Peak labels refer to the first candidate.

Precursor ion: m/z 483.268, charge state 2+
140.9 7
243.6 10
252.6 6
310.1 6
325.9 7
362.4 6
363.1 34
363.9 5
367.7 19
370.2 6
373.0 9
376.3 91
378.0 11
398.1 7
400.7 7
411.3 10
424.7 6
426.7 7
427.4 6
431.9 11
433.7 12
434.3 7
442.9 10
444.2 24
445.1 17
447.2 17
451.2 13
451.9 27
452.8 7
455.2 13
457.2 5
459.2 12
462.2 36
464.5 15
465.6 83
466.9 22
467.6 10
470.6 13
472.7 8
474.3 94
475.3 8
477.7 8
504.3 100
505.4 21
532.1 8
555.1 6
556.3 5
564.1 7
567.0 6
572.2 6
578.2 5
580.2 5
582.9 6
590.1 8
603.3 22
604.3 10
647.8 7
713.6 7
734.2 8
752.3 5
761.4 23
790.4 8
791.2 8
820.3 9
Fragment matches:
376.3	y1
504.3	y2
603.3	y3
761.4	y5
363.1	b4
462.2	b5
590.1	b6
444.2	b5-H2O
572.2	b6-H2O
474.3	p-H2O++
363.9	b4 isotope
505.4	y2 isotope
604.3	y3 isotope
What it could be:
1. GM[Oxidation]GTVQK[TMT6plex], probability 98%
Modifications: oxidation on M2 and a TMT 6/10/11-plex tag on K7
Chemical formula: C37[13C]4H73N10[15N]O13S
Calculated monoisotopic mass: 964.5215 Da
Share of listed intensity explained: 46%
Bonds covered: 4 of 6
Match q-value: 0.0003
From protein: Large ribosomal subunit protein eL21 (RPL21, P46778)
Protein positions: 44-50
Protein's organism: Homo sapiens
Neutral mass: 964.521 Da
Order taken from the database: G1-M2, G3-T4

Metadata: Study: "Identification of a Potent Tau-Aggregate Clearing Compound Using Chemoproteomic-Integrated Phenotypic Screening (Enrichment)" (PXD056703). The sample was obtained from Homo sapiens. Sample details: strain: SH-SY5Y; material: cell lysate; extract: streptavidin enrichment of probe-labelled proteins. Cleaved with trypsin. Instrument used: Orbitrap Fusion Lumos. Fragmentation used: CID. The fragment scans are low resolution (about ±0.5 m/z).